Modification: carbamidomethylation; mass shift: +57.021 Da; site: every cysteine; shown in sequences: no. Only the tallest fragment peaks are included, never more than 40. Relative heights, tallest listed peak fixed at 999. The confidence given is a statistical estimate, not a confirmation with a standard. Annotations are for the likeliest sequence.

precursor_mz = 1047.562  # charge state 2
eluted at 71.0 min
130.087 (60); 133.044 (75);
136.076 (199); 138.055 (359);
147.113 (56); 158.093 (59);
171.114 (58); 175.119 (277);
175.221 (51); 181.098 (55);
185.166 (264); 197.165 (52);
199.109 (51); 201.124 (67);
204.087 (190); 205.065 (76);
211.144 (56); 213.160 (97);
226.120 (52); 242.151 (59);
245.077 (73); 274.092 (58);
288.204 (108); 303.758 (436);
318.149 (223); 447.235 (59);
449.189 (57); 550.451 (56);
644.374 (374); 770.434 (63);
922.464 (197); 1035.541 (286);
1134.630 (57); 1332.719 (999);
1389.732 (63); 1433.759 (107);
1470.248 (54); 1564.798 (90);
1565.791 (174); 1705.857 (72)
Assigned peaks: [(175.119, "y1"), (288.204, "y2"), (644.374, "y5"), (922.464, "y7"), (1035.541, "y8"), (1332.719, "y11"), (1433.759, "y12"), (1564.798, "y13"), (213.160, "b2"), (158.093, "y1-NH3"), (185.166, "a2"), (171.114, "int(LG)"), (181.098, "int(TP-H2O)"), (199.109, "int(TP)"), (201.124, "int(TV)"), (205.065, "int(GM(+15.99))"), (318.149, "int(LGM(+15.99))"), (449.189, "int(LGM(+15.99)M)"), (136.076, "imm. Y")]
Possible identities:
* VILGM(+15.99)MTPTVLYDVQELR, 80%
* VILGMM(+15.99)TPTVLYDVQELR, 10%
Protein: Annexin (ANXA4, F6S9R7)
Taxon: Equus caballus
Measured neutral mass: 2093.109 Da

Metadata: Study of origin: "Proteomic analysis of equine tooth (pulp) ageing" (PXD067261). The origin of the sample is Equus caballus. Recorded for this sample: material: dental pulp of cheek tooth; extract: guanidine hydrochloride extract. The digest was prepared with trypsin. Spectrometer: Q Exactive HF.